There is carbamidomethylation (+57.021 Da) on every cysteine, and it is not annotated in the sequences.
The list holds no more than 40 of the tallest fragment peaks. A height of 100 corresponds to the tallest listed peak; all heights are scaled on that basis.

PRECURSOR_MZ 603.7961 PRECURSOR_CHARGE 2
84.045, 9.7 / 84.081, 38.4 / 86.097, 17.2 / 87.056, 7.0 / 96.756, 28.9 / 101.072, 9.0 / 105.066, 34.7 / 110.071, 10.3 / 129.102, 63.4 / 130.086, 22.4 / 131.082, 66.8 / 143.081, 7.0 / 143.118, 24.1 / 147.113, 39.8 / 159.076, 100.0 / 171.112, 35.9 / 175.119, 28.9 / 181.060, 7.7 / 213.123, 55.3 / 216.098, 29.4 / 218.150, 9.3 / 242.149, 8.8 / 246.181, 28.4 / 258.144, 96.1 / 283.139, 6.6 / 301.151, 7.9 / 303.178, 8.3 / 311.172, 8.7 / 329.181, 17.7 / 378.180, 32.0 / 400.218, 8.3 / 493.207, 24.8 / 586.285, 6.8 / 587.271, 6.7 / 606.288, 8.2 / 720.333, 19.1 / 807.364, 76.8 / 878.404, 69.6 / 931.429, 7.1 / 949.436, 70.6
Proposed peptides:
#1 SAVAASNLDCAK (probable)
Modifications: only the fixed ones | Elemental formula: C48H83N15O19S | Monoisotopic mass: 1205.5710 Da | Precursor mass error: +5.5 ppm | Backbone bonds with an ion: 10 of 11 | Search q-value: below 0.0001 | Residues the ladder does not order: S1-A2
Explained peaks:
y1	147.113
y2	218.150
y3	378.180
y4	493.207
y5	606.288
y6	720.333
y7	807.364
y8	878.404
y9	949.436
b2	159.076
b3	258.144
b4	329.181
b5	400.218
y1-18	129.102
y1-17	130.086
y9-18	931.429
b4-18	311.172
a2	131.082
internal AA	143.081
internal AV-28	143.118
internal AV	171.112
internal AVA	242.149
Imm-K-17	84.081
Imm-L/I	86.097
Imm-N	87.056

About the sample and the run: Sample organism: Trichoplax sp. H2. The enzyme used for digestion was trypsin. Instrument = Q Exactive; fragmentation = HCD.